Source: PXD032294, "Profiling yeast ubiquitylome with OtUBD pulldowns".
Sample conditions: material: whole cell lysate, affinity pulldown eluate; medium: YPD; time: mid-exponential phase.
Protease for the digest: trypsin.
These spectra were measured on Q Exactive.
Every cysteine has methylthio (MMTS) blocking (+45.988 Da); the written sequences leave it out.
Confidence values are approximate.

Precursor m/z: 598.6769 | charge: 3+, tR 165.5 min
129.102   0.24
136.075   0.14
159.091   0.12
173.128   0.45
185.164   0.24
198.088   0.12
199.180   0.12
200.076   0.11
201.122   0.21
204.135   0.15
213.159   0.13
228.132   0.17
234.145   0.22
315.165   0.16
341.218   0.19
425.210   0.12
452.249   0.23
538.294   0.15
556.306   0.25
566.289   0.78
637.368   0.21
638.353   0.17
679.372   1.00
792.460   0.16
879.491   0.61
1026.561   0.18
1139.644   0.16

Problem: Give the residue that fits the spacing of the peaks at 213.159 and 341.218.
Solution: The two peaks differ by 128.059; this matches glutamine (Q), residue mass 128.059.

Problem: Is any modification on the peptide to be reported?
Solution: Nope.

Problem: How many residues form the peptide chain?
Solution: The peptide is 16 residues long.

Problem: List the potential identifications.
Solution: IVQNTVLFSLINFASK (confidence 99%)

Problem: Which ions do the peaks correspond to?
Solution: 129.102 = y1-H2O | 173.128 = TV-CO internal | 185.164 = a2 | 201.122 = TV internal | 213.159 = b2 | 228.132 = VQ internal | 234.145 = y2 | 315.165 = NTV internal | 341.218 = b3 | 452.249 = y4 | 538.294 = b5-H2O | 556.306 = b5 | 566.289 = y5 | 637.368 = b6-H2O | 638.353 = b6-NH3 | 679.372 = y6 | 792.460 = y7 | 879.491 = y8 | 1026.561 = y9 | 1139.644 = y10

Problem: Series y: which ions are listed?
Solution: y2, y4, y5, y6, y7, y8, y9 and y10.

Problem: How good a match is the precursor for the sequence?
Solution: The theoretical value, m/z 598.6769, yields a relative error of +0.1 ppm.